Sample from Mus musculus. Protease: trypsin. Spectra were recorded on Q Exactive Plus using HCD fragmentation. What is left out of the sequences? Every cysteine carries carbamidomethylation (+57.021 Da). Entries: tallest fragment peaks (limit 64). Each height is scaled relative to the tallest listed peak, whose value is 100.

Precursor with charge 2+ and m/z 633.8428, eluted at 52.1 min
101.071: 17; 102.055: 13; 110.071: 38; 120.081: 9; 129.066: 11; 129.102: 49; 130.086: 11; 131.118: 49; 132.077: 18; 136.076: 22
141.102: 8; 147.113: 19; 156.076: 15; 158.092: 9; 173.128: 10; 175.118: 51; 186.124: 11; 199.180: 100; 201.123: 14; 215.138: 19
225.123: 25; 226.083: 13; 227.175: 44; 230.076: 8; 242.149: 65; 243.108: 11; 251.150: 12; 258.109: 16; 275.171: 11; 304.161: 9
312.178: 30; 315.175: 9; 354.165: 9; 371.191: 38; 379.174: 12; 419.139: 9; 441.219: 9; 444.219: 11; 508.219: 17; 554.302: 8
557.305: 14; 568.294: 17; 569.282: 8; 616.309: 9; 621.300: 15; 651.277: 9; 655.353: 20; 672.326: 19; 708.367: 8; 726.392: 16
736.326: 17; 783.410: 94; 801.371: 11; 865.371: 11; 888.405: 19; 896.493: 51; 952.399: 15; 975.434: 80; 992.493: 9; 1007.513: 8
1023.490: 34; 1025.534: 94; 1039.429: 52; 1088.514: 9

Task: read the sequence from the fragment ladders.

The neutral mass of the precursor (m/z 633.8428, 2+) is 1265.671 Da.

y series, read from the C-terminus, starting from water plus a proton (19.018):
y1 175.118: +156.100 = R
y2 312.178: +137.060 = H
y3 441.219: +129.041 = E
y4 554.302: +113.083 = L/I
y5 655.353: +101.051 = T
y6 726.392: +71.039 = A
y7 783.410: +57.018 = G
y8 896.493: +113.083 = L/I
y9 1025.534: +129.041 = E
Last y -> MH+ (whole peptide): 241.14 = a mass that would fit L/I + Q

Here is the b series, read from the N-terminus and starting from a proton (1.007):
b2 242.149: +241.142 = a mass that would fit L/I + Q
b3 371.191: +129.042 = E

Putting the steps together: {241.142}ELGATLEHR. This is not a full sequence. Any L could be I.

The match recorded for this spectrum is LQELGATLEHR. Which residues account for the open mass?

- LQ: calculated 241.143, observed 241.142
Total: 1265.673 Da calculated, 1265.671 Da from the precursor.

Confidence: high
Ion assignments: 1025.534 = y9, 783.410 = y7, 242.149 = b2, 896.493 = y8, 175.118 = y1, 371.191 = b3, 110.071 = immonium H, 312.178 = y2, 225.123 = b2-NH3, 655.353 = y5, 101.071 = immonium Q, 568.294 = y10-H2O²⁺, 726.392 = y6, 102.055 = immonium E, 354.165 = b3-NH3, 158.092 = y1-NH3, 441.219 = y3, 554.302 = y4